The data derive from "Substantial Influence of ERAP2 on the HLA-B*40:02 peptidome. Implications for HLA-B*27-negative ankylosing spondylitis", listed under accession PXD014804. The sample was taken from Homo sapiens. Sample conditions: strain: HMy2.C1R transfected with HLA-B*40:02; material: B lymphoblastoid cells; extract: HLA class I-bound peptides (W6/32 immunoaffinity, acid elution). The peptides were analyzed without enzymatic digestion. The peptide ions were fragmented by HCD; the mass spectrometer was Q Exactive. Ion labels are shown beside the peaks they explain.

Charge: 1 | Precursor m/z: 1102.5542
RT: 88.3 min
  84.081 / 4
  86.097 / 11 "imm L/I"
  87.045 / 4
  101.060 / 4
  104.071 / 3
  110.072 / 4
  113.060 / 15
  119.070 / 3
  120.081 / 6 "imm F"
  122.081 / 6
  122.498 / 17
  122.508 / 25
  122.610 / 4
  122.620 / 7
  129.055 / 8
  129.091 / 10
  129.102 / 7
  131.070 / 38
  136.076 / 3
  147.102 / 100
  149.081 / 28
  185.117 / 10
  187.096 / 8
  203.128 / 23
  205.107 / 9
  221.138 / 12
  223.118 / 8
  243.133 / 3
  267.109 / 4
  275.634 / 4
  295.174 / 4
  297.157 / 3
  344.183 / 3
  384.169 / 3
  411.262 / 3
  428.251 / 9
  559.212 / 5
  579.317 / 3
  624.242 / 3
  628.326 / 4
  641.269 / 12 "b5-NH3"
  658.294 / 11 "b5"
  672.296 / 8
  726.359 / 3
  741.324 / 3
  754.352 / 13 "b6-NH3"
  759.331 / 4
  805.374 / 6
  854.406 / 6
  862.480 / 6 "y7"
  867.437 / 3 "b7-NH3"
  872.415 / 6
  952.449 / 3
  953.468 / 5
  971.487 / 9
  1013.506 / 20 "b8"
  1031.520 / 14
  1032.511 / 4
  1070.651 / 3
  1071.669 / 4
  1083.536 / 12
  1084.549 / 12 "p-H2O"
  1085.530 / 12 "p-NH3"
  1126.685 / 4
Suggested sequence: [Gln->pyro-Glu]-QEFNRLLEA (90%)
Modifications: cyclisation to pyroglutamate on the N-terminus
Bond coverage: 3 of 8
Protein match: Lysine-specific histone demethylase 1A (KDM1A, O60341)
Organism: Homo sapiens